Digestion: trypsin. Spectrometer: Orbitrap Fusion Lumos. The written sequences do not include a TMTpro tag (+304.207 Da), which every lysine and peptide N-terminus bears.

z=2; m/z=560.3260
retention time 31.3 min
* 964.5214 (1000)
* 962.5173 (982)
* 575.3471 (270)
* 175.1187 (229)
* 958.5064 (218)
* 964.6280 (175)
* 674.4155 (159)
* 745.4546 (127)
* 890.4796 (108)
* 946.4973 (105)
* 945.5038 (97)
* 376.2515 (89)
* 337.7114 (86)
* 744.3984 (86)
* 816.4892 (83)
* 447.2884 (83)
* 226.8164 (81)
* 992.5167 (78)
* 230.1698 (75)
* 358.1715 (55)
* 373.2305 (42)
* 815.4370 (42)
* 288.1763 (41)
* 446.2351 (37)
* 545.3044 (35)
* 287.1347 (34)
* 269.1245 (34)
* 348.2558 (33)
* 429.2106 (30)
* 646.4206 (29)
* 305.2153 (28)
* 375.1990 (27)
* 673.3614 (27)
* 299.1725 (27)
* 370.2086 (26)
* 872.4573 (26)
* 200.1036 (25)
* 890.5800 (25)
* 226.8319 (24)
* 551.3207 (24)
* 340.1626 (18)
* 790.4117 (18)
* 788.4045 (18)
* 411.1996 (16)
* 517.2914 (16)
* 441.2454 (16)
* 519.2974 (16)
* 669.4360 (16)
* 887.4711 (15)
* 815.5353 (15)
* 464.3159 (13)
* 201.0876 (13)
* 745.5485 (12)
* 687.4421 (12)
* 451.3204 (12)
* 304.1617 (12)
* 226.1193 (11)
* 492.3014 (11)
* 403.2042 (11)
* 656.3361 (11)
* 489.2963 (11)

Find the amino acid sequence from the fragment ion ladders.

Precursor neutral mass is 1118.637 Da (m/z 560.3260, charge state 2+).

Beginning at water plus a proton (19.018), read the y ions from the C-terminus:
y1 175.1187: +156.1009 = R
y2 304.1617: +129.0430 = E
y3 375.1990: +71.0373 = A
y4 446.2351: +71.0361 = A
y5 545.3044: +99.0693 = V
y6 673.3614: +128.0570 = Q
y7 744.3984: +71.0370 = A
From the last y ion to the intact peptide (MH+): 375.25 = A with the terminal +304.21

In the b series, reading runs from the N-terminus and begins at a proton (1.007):
b1 376.2515: +375.2442 = A with the terminal +304.21
b2 447.2884: +71.0369 = A
b3 575.3471: +128.0587 = Q
b4 674.4155: +99.0684 = V
b5 745.4546: +71.0391 = A
b6 816.4892: +71.0346 = A
Final b -> MH+ less water: 285.14 = maybe E + R, or V + W; order not shown

Match: AAQVAAER, calculated mass 1118.637 Da.

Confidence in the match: 99%
Fragment annotation: y1 175.1187, y2 304.1617, y3 375.1990, y4 446.2351, y5 545.3044, y6 673.3614, y7 744.3984, b1 376.2515, b2 447.2884, b3 575.3471, b4 674.4155, b5 745.4546, b6 816.4892, y2-NH3 287.1347, y3-NH3 358.1715, y4-NH3 429.2106, y6-NH3 656.3361, a1 348.2558, a4 646.4206, precursor-H2O(2+) 551.3207, int. AQV 299.1725, int. AQVA 370.2086, cleaved tag 305.2153